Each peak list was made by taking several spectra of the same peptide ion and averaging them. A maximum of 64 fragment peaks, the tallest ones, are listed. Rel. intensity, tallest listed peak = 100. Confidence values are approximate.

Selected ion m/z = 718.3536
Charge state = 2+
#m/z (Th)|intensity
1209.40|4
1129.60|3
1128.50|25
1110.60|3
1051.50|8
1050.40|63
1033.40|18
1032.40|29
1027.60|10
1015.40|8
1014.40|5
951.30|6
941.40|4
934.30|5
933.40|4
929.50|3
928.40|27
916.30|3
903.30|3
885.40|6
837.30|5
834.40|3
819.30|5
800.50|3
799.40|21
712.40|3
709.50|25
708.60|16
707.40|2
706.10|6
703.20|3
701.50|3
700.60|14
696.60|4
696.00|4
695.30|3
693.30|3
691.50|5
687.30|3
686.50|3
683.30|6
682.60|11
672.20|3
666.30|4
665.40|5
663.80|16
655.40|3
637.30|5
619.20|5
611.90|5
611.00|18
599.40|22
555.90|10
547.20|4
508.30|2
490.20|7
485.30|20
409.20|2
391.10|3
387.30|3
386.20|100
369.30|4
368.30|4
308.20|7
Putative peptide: FC[Carbamidomethyl]TVESLNVPNR
Assignment confidence: high, 99%
Alternatives: none
PTMs: carbamidomethylation on C2 | Intensity explained: 68% | Cleavages seen: 8 of 11 | Protein's organism: Schizosaccharomyces pombe | Residues whose order the peaks leave open: F1-C2, P10-R12
Ions assigned: y3 (386.20), y4 (485.30), y5 (599.40), y6 (712.40), y7 (799.40), y8 (928.40), y9 (1027.60), y10 (1128.50), b2 (308.20), b3 (409.20), b4 (508.30), b5 (637.30), b7 (837.30), b8 (951.30), b9 (1050.40), y6-NH3 (695.30), y10-H2O (1110.60), y10-H2O(2+) (555.90), b3-H2O (391.10), b4-H2O (490.20), b5-H2O (619.20), b7-H2O (819.30), b8-H2O (933.40), b8-NH3 (934.30), b9-H2O (1032.40), precursor-H2O(2+) (709.50), y3 iso1 (387.30), y7 iso1 (800.50), y8 iso1 (929.50), b9 iso1 (1051.50)

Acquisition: The sample analysed here came from Schizosaccharomyces pombe. Fragmentation type: CID. Low-resolution MS/MS; allow 0.5 m/z on fragment masses.